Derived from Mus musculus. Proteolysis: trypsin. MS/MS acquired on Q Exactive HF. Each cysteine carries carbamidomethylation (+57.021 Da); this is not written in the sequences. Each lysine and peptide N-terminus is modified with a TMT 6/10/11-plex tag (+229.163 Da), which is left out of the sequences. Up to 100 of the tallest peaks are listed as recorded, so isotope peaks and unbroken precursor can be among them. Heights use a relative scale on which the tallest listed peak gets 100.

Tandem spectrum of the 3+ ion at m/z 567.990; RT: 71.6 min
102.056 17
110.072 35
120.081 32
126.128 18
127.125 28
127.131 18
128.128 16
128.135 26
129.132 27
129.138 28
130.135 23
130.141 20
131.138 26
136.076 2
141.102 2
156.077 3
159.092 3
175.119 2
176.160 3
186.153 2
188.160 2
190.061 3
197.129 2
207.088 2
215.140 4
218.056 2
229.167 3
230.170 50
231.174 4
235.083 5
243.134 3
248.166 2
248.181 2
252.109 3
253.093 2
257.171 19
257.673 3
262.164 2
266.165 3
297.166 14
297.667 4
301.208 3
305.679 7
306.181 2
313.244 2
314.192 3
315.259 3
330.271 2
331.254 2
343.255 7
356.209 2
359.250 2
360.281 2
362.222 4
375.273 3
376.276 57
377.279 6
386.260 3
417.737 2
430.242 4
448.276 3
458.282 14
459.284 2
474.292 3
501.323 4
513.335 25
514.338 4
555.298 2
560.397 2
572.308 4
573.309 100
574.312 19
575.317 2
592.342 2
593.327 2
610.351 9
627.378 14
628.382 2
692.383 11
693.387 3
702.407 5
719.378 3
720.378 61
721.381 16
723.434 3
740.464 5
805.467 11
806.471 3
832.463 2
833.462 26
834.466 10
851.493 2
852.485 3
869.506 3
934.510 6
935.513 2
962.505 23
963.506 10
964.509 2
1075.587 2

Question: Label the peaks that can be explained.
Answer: y1+ = 376.276; y2+ = 513.335; y2++ = 257.171; y3+ = 627.378; y3++ = 314.192; y4+ = 740.464; y5+ = 869.506; b1+ = 343.255; b2+ = 458.282; b3+ = 573.309; b4+ = 720.378; b5+ = 833.462; b6+ = 962.505; b7+ = 1075.587; y1-NH3+ = 359.250; y3-NH3+ = 610.351; y3-NH3++ = 305.679; y4-NH3+ = 723.434; y4-NH3++ = 362.222; y5-H2O+ = 851.493; y5-NH3+ = 852.485; b3-H2O+ = 555.298; a1+ = 315.259; a4+ = 692.383; a5+ = 805.467; a6+ = 934.510; internal-LE-CO = 215.140; internal-LE = 243.134; internal-NH = 252.109; imm. E = 102.056; imm. H = 110.072; imm. F = 120.081; cleaved tag = 230.170; reporter ion = 126.128; reporter ion = 127.125; reporter ion = 127.131; reporter ion = 128.128; reporter ion = 128.135; reporter ion = 129.132; reporter ion = 129.138; reporter ion = 130.135; reporter ion = 130.141; reporter ion = 131.138; cleaved tag M+1 = 231.174; y2++ M+1 = 257.673; y3-NH3++ M+1 = 306.181; y1+ M+1 = 377.279; b2+ M+1 = 459.284; y2+ M+1 = 514.338; b3+ M+1 = 574.312; b3+ M+2 = 575.317; y3+ M+1 = 628.382; a4+ M+1 = 693.387; b4+ M+1 = 721.381; a5+ M+1 = 806.471; b5+ M+1 = 834.466; a6+ M+1 = 935.513; b6+ M+1 = 963.506; b6+ M+2 = 964.509

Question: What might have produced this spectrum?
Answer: {"LDDFLELNHK": 0.90}

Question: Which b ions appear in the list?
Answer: b1, b2, b3, b4, b5, b6 and b7.

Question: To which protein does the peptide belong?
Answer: Ubiquitin-like domain-containing CTD phosphatase 1 (Ublcp1, Q8BGR9), residues 297 to 306.

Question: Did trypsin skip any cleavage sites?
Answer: It has none.